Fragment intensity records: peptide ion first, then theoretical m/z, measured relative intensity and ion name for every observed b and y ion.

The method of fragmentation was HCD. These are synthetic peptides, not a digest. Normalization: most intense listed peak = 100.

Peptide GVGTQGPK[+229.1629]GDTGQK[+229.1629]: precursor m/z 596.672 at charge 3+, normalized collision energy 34
(673.40 100) <y9++>
(644.88 47) <y8++>
(816.46 23) <y12++>
(662.40 19) <y4>
(737.42 19) <y10++>
(561.36 16) <y3>
(834.45 13) <y6>
(376.28 11) <y1>
(504.33 7) <y2>
(777.43 5) <y5>
(157.10 4) <b2>
(315.17 4) <b4>
(563.81 3) <b10++>
(787.95 3) <y11++>

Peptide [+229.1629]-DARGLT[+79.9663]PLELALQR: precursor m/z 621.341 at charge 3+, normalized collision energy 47
(175.12 100) <y1>
(286.67 68) <b3++>
(345.20 67) <b1>
(315.18 59) <b4++>
(939.56 45) <y8>
(600.38 43) <y5>
(487.30 32) <y4>
(729.43 29) <y6>
(371.72 24) <b5++>
(842.51 20) <y7>
(303.18 18) <y2>
(416.23 15) <b2>
(629.36 11) <b4>
(572.34 3) <b3>
(631.82 3) <b9++>
(742.44 3) <b5>

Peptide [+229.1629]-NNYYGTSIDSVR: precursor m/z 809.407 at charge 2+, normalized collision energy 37
(361.22 100) <y3>
(175.12 84) <y1>
(621.32 35) <b3>
(777.41 34) <y7>
(458.26 32) <b2>
(344.21 31) <b1>
(1257.59 27) <b9>
(784.38 25) <b4>
(997.49 21) <y9>
(1029.48 21) <b7>
(834.43 19) <y8>
(841.40 15) <b5>
(942.45 14) <b6>
(1160.56 14) <y10>
(1274.60 12) <y11>
(274.19 8) <y2>
(1344.63 8) <b10>
(476.25 7) <y4>
(676.36 6) <y6>
(1142.57 5) <b8>

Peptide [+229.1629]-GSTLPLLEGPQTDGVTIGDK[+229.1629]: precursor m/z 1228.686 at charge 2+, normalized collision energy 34
(588.36 100) <b4>
(376.28 82) <y1>
(918.55 65) <y7>
(1040.62 48) <b8>
(548.32 43) <y3>
(911.58 42) <b7>
(1416.75 42) <y12>
(475.27 40) <b3>
(798.49 40) <b6>
(762.46 27) <y5>
(661.41 22) <y4>
(1538.83 16) <b13>
(1359.73 15) <y11>
(1097.64 14) <b9>
(1134.62 14) <y9>
(1545.80 14) <y13>
(491.30 12) <y2>
(935.01 12) <y16++>
(685.41 9) <b5>
(1869.02 8) <y16>
(374.22 6) <b2>

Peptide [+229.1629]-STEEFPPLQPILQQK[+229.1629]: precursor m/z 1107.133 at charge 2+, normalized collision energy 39
(676.34 100) <b4>
(823.40 58) <b5>
(955.61 41) <y6>
(547.29 39) <b3>
(376.28 35) <y1>
(504.33 27) <y2>
(632.39 25) <y3>
(745.48 24) <y4>
(317.20 19) <b1>
(418.25 14) <b2>
(920.46 9) <b6>
(695.93 8) <y10++>
(647.41 6) <y9++>
(1390.86 6) <y10>
(1258.65 5) <b9>
(1083.67 4) <y7>
(1130.59 4) <b8>
(1293.81 4) <y9>
(858.56 1) <y5>

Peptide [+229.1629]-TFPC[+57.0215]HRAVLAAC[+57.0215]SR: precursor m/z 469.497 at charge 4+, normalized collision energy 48
(478.29 100) <b2>
(331.22 97) <b1>
(175.12 70) <y1>
(514.77 70) <b6++>
(422.18 44) <y3>
(493.22 44) <y4>
(564.26 37) <y5>
(343.51 27) <b6+++>
(262.15 26) <y2>
(550.29 23) <b7++>
(735.37 20) <b4>
(599.82 11) <b8++>
(677.34 7) <y6>
(872.43 6) <b5>
(436.72 5) <b5++>
(847.45 4) <y8>
(570.81 3) <y10++>
(656.36 3) <b9++>
(575.34 2) <b3>
(776.41 2) <y7>

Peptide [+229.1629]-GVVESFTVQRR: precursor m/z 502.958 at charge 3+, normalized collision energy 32
(614.37 100) <b4>
(447.25 81) <y7++>
(701.40 73) <b5>
(485.33 57) <b3>
(175.12 49) <y1>
(666.88 49) <b10++>
(386.26 40) <b2>
(848.47 28) <b6>
(561.31 14) <y9++>
(659.39 14) <y5>
(459.28 11) <y3>
(949.52 11) <b7>
(558.35 9) <y4>
(610.84 9) <y10++>
(330.20 8) <y5++>
(403.74 8) <y6++>
(279.68 6) <y4++>
(287.19 5) <b1>
(511.77 5) <y8++>
(331.22 4) <y2>
(893.50 4) <y7>
(1176.65 4) <b9>
(806.46 3) <y6>
(1022.54 3) <y8>
(1048.59 3) <b8>
(230.14 2) <y3++>
(1121.61 2) <y9>
(166.11 1) <y2++>

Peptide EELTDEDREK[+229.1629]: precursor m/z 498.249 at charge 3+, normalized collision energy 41
(561.29 100) <y7++>
(453.25 79) <y5++>
(510.76 62) <y6++>
(331.21 57) <y3++>
(376.28 38) <y1>
(617.83 36) <y8++>
(505.32 33) <y2>
(388.73 31) <y4++>
(259.09 17) <b2>

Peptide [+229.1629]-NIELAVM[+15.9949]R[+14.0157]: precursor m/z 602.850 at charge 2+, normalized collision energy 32
(189.13 100) <y1>
(770.46 71) <b5>
(586.34 63) <b3>
(344.21 56) <b1>
(869.53 56) <b6>
(699.42 39) <b4>
(457.30 28) <b2>
(748.40 15) <y6>
(1016.56 14) <b7>
(619.36 12) <y5>
(861.49 9) <y7>
(506.28 6) <y4>

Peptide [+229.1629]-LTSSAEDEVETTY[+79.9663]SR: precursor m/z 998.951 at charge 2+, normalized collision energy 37
(343.25 100) <b1>
(933.47 60) <b7>
(175.12 52) <y1>
(444.30 48) <b2>
(707.28 48) <y5>
(1062.52 44) <b8>
(618.37 30) <b4>
(531.33 29) <b3>
(1064.43 28) <y8>
(689.40 23) <b5>
(818.45 21) <b6>
(935.39 21) <y7>
(1161.58 20) <b9>
(1290.63 17) <b10>
(262.15 16) <y2>
(505.18 15) <y3>
(606.23 14) <y4>
(1179.46 13) <y9>
(1654.65 13) <y14>
(836.32 11) <y6>
(1553.60 9) <y13>
(1379.54 8) <y11>
(1466.57 6) <y12>
(1308.50 5) <y10>
(1822.78 5) <b14>
(1492.72 1) <b12>

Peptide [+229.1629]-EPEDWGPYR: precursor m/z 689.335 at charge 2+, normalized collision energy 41
(678.34 100) <y5>
(359.21 58) <b1>
(700.34 54) <b4>
(175.12 33) <y1>
(1019.46 30) <y8>
(943.44 17) <b6>
(492.26 13) <y4>
(793.36 10) <y6>
(585.31 9) <b3>
(435.24 6) <y3>
(886.41 6) <b5>
(456.27 3) <b2>
(922.41 3) <y7>
(338.18 2) <y2>

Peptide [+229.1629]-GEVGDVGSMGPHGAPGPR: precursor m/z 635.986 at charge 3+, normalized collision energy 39
(687.35 100) <b5>
(554.30 67) <y6>
(845.44 38) <y9>
(426.25 33) <y4>
(346.19 30) <y7++>
(691.36 26) <y7>
(788.42 26) <y8>
(930.47 23) <b8>
(843.44 21) <b7>
(416.23 19) <b2>
(1118.53 14) <b10>
(423.22 13) <y9++>
(497.28 13) <y5>
(786.42 13) <b6>
(175.12 12) <y1>
(515.30 12) <b3>
(1120.53 12) <y12>
(705.34 11) <b13++>
(394.71 10) <y8++>
(572.32 10) <b4>
(976.48 9) <y10>
(676.83 7) <b12++>
(488.74 6) <y10++>
(740.86 6) <b14++>
(1061.51 5) <b9>
(1063.51 5) <y11>
(287.19 4) <b1>
(532.26 4) <y11++>
(560.77 4) <y12++>
(610.30 4) <y13++>
(667.82 4) <y14++>
(272.17 3) <y2>
(329.19 3) <y3>
(696.33 3) <y15++>
(1391.65 3) <y15>
(1219.60 2) <y13>

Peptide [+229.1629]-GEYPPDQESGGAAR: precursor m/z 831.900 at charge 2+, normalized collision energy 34
(579.30 100) <b3>
(775.37 86) <y8>
(416.23 81) <b2>
(1084.50 72) <y11>
(888.43 53) <b6>
(518.27 36) <y6>
(175.12 31) <y1>
(987.45 24) <y10>
(542.75 23) <y11++>
(1247.57 21) <y12>
(287.19 19) <b1>
(1145.53 17) <b8>
(676.35 14) <b4>
(647.31 12) <y7>
(890.40 11) <y9>
(1016.49 11) <b7>
(1488.68 11) <b13>
(431.24 7) <y5>
(1346.61 6) <b11>
(1376.61 6) <y13>
(1417.64 6) <b12>
(317.19 5) <y3>
(1232.56 5) <b9>
(374.21 4) <y4>
(246.16 3) <y2>